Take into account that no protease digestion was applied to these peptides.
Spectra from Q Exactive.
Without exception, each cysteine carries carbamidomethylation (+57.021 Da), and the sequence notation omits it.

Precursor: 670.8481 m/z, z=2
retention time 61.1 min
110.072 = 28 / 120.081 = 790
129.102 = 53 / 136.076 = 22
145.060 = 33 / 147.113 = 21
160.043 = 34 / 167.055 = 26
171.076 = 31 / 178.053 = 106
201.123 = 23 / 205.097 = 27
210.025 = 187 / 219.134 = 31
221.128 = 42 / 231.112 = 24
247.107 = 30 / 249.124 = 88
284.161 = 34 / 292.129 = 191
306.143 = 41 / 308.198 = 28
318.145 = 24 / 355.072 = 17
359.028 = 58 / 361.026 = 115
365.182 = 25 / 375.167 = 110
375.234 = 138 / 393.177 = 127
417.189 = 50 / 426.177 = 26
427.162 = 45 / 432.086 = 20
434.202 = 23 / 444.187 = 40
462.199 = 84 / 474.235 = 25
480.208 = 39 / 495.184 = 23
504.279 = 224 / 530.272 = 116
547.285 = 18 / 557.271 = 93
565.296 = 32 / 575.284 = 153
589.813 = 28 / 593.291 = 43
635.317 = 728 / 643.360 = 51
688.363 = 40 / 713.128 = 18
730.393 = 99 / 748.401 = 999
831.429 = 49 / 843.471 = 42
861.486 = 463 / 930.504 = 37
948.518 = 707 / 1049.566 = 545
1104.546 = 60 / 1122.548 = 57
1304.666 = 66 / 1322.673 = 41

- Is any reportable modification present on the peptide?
  No modification to report.

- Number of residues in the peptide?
  12 residues long.

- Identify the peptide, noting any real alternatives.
  SGFTSLLMERLS
Match confidence: 99%

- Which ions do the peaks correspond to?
  y6 748.401 | immonium F 120.081 | y5 635.317 | y8 948.518 | y9 1049.566 | y7 861.486 | y4 504.279 | b3 292.129 | b6-H2O 575.284 | y3 375.234 | b4 393.177 | internal-LMER 530.272 | b4-H2O 375.167 | y6-H2O 730.393 | internal-FT 249.124 | b5-H2O 462.199 | b10-H2O 1104.546 | internal-MER 417.189 | b6 593.291 | y7-H2O 843.471 | internal-FT-CO 221.128 | internal-GFT 306.143 | b7-H2O 688.363 | b5 480.208 | y8-H2O 930.504 | b2 145.060 | a6 565.296 | y2 219.134 | y10-H2O(2+) 589.813 | internal-GF 205.097 | a4 365.182 | internal-FT-H2O 231.112 | y2-H2O 201.123

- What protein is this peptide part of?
  Tubulin alpha-1A chain (TUBA1A, Q71U36), residues 147 to 158; the same sequence is also encoded elsewhere (other genes: 4).

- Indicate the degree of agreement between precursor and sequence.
  Since the calculated m/z is 670.8476, the error works out to +0.8 ppm.